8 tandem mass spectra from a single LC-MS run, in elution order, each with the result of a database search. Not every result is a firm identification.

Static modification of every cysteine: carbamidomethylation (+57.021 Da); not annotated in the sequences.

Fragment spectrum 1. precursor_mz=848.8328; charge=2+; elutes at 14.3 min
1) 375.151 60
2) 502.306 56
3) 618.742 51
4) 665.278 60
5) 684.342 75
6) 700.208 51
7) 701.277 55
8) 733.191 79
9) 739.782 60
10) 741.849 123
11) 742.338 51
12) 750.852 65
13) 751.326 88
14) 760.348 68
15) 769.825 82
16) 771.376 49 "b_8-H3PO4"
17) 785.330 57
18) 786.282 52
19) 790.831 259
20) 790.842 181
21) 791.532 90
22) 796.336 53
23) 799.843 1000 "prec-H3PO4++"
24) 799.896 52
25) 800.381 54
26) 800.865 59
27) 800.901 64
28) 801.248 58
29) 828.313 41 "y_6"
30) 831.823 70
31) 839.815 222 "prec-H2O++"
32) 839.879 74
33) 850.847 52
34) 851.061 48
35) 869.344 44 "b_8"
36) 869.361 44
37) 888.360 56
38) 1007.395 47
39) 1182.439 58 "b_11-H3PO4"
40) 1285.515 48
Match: KADATS(+79.97)SQDS(+79.97)ELER - very low; KADAT(+79.97)SSQDS(+79.97)ELER - very low; KADATSS(+79.97)QDS(+79.97)ELER - very low

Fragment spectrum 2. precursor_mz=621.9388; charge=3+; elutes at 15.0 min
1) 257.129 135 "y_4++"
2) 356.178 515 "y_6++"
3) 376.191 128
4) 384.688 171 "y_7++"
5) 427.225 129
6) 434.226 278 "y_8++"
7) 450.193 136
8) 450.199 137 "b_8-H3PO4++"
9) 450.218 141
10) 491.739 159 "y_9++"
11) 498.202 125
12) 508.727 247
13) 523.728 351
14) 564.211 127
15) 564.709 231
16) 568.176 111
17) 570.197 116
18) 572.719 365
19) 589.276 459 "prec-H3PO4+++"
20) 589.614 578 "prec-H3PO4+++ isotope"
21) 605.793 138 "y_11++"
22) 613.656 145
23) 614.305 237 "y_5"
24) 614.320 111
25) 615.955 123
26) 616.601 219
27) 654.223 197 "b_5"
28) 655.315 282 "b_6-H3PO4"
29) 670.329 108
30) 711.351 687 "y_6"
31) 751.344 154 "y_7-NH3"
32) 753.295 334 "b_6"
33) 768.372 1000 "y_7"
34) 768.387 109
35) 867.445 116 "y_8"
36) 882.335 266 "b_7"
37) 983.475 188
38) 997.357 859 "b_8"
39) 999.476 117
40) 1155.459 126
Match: RS(+79.97)NSEVEDVGPTSHNR - low; RSNS(+79.97)EVEDVGPTSHNR - low

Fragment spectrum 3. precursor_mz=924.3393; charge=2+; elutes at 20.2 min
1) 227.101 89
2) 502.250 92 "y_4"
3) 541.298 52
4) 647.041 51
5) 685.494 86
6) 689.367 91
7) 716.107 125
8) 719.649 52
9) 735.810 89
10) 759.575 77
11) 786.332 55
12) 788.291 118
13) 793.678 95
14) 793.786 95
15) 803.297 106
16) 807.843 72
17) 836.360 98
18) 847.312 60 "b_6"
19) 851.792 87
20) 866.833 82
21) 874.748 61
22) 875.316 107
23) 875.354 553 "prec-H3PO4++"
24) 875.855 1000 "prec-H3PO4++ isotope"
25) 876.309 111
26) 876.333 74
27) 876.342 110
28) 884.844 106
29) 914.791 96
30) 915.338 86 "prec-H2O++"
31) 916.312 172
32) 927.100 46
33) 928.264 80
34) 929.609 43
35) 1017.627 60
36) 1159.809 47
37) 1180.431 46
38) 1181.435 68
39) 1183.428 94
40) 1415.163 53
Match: RFGEY(+79.97)NSNMS(+79.97)PEEK - very low; RFGEY(+79.97)NS(+79.97)NMSPEEK - very low

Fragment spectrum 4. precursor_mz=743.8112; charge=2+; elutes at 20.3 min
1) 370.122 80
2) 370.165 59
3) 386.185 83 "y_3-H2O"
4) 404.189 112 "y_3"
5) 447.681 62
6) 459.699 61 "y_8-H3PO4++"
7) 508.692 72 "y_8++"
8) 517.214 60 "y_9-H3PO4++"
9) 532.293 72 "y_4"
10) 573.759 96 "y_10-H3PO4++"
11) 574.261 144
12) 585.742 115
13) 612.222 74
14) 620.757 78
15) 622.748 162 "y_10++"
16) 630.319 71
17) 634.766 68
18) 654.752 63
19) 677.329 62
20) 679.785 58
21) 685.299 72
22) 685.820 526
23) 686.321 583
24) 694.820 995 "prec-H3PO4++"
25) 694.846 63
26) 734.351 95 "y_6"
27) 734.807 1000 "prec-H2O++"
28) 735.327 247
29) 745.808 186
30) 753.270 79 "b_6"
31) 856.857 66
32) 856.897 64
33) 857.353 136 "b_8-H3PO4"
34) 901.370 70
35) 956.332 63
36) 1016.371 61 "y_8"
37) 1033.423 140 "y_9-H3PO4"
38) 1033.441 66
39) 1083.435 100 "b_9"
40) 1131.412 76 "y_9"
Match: ELLDS(+79.97)DSDKPCK - very high
Mods: phosphorylation on S5
Calculated monoisotopic mass: 1485.6058 Da
Share of listed intensity explained: 54%
Bonds covered: 6 of 11
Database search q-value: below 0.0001
Stretches of unproven order: E1-L2, S5-D6, S7-D8, P10-K12

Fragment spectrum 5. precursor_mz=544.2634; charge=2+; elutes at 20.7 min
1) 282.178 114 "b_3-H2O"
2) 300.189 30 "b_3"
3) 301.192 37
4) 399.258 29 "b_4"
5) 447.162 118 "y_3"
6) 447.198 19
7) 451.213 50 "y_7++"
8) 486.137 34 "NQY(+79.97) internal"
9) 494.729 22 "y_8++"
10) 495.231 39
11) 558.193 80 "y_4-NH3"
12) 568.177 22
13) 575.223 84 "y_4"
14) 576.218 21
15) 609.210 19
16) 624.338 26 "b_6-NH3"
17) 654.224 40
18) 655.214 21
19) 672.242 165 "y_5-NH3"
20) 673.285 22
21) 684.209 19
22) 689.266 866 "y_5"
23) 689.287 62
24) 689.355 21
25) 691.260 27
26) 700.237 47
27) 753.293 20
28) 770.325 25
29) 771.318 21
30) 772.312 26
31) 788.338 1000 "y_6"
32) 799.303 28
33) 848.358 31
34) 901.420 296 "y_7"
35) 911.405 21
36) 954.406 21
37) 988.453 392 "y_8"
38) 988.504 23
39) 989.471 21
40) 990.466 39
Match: VSIVNQY(+79.97)GK - very high
Mods: phosphorylation on Y7
Calculated monoisotopic mass: 1086.5111 Da
Share of listed intensity explained: 83%
Bonds covered: 6 of 8
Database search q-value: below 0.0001
Stretches of unproven order: Y7-K9

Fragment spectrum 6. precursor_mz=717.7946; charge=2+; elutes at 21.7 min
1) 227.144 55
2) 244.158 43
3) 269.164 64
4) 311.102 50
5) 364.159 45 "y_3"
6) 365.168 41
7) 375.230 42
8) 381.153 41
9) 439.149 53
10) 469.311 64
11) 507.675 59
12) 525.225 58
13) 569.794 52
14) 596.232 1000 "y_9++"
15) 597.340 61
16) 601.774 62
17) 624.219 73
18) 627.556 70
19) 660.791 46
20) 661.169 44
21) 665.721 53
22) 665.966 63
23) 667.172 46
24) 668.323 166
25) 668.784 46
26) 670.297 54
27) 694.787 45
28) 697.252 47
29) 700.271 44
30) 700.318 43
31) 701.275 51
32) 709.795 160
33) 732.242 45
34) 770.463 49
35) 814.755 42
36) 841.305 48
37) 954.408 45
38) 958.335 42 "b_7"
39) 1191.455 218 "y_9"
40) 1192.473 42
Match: DKPY(+79.97)VCDICGK - high
Mods: phosphorylation on Y4
Calculated monoisotopic mass: 1433.5720 Da
Share of listed intensity explained: 39%
Bonds covered: 3 of 10
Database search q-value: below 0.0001
Stretches of unproven order: D1-K2, P3-D7, C9-K11

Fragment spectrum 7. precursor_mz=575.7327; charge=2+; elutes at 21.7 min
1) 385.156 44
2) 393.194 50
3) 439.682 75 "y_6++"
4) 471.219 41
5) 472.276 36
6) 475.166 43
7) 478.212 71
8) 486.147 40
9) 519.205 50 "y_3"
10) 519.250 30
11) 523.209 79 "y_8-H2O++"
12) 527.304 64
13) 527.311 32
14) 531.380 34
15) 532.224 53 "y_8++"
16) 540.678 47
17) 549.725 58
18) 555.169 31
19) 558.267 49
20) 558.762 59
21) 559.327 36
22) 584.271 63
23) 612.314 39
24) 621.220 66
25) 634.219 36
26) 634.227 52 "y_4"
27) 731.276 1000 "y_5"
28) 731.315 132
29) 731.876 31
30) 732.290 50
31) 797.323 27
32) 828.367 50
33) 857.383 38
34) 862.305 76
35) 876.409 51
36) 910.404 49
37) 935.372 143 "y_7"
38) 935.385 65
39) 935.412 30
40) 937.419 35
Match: SQGFPDTY(+79.97)R - very high
Mods: phosphorylation on Y8
Calculated monoisotopic mass: 1149.4492 Da
Share of listed intensity explained: 48%
Bonds covered: 6 of 8
Stretches of unproven order: T7-R9

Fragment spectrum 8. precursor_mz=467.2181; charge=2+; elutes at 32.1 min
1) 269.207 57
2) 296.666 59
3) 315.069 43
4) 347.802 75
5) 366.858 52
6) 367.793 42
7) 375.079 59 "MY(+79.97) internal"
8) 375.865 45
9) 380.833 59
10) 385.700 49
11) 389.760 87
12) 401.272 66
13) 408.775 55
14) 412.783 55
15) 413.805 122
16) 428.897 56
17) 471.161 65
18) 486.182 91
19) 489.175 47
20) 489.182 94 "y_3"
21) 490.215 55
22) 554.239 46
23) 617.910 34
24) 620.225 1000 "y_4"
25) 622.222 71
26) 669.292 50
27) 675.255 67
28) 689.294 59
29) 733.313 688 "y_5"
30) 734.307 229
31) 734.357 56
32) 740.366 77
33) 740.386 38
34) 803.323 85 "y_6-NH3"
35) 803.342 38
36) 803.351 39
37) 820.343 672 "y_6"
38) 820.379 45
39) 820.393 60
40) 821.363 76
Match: LSLMY(+79.97)AR - very high
Mods: phosphorylation on Y5
Calculated monoisotopic mass: 932.4191 Da
Share of listed intensity explained: 55%
Bonds covered: 4 of 6
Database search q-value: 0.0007
Stretches of unproven order: Y5-R7

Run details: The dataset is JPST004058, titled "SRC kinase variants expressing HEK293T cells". The sample was obtained from Homo sapiens. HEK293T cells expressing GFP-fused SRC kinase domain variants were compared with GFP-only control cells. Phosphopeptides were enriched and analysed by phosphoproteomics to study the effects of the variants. The digest was prepared with trypsin.